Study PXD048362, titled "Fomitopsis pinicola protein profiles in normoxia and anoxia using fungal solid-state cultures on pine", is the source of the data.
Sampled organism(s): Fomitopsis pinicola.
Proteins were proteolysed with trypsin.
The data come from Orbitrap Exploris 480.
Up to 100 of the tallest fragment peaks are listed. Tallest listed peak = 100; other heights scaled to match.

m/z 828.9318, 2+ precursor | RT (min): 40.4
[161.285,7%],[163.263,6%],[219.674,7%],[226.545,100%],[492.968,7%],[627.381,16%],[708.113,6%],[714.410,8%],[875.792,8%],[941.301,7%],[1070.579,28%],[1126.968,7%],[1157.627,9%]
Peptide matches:
  GTNLNSPSATSPGGVLGK - 60%
Neutral mass: 1655.849 Da
Fragment ions: 1070.58 [y12] | 627.38 [y7] | 1157.63 [y13] | 714.41 [y8]